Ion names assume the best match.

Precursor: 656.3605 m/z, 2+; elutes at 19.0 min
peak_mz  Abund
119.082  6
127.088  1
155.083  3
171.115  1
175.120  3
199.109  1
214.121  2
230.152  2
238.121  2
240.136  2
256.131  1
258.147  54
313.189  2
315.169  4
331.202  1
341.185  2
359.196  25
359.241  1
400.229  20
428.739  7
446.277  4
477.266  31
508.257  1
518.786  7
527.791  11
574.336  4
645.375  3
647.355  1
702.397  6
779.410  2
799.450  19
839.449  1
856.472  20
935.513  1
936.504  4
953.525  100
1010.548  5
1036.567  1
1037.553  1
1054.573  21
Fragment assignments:
- 175.120: y1
- 359.241: y3
- 446.277: y4
- 574.336: y5
- 645.375: y6
- 702.397: y7
- 799.450: y8
- 400.229: y8++
- 856.472: y9
- 428.739: y9++
- 953.525: y10
- 477.266: y10++
- 1054.573: y11
- 527.791: y11++
- 258.147: b2
- 359.196: b3
- 839.449: y9-NH3
- 935.513: y10-H2O
- 936.504: y10-NH3
- 1036.567: y11-H2O
- 1037.553: y11-NH3
- 518.786: y11-H2O++
- 240.136: b2-H2O
- 341.185: b3-H2O
- 230.152: a2
- 331.202: a3
- 647.355: parent-H2O++
- 127.088: internal-PG-CO
- 155.083: internal-PG
- 171.115: internal-TP-CO
- 199.109: internal-TP
- 238.121: internal-TPG-H2O
- 256.131: internal-TPG
- 508.257: internal-PGPGAQ
Candidate: TK[+27.9949]TPGPGAQSALR [0.90]
Modified residues: formylation on K2 | Mass error: +9.3 ppm | Backbone bonds with an ion: 10 of 12 | Residues whose order the peaks leave open: T1-K2, A11-L12

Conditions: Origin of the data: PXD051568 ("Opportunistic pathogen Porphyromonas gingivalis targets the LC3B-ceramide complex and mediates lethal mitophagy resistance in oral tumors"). Species listed for the study: Porphyromonas gingivalis and Homo sapiens. Sample conditions: extract: in-gel tryptic digest. The proteins were cleaved with trypsin. The spectra come from Orbitrap Fusion Lumos, and fragmentation was by HCD.